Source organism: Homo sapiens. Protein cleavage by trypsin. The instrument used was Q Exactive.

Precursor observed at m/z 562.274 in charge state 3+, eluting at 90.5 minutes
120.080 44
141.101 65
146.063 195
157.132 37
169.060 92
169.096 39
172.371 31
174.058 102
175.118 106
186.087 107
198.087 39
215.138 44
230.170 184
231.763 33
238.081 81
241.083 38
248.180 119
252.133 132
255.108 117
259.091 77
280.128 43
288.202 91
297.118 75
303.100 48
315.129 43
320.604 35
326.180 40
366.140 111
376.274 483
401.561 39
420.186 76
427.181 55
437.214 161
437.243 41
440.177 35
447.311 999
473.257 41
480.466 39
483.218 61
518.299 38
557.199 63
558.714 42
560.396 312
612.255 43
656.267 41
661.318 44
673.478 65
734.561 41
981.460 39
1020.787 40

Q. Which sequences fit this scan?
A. (+42.01)-MEGQS(+79.97)VEELLAK(+229.16) (0.99)

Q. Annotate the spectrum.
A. {"a1": 146.063, "b1": 174.058, "int. GQ": 186.087, "tag ion": 230.170, "int. EE-18": 241.083, "int. EE": 259.091, "int. EGQ-18": 297.118, "b2": 303.100, "int. EGQ": 315.129, "y1": 376.274, "y2": 447.311, "b5-98": 557.199, "y3": 560.396, "b6-98": 656.267, "y4": 673.478}

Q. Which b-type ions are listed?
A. b1 and b2.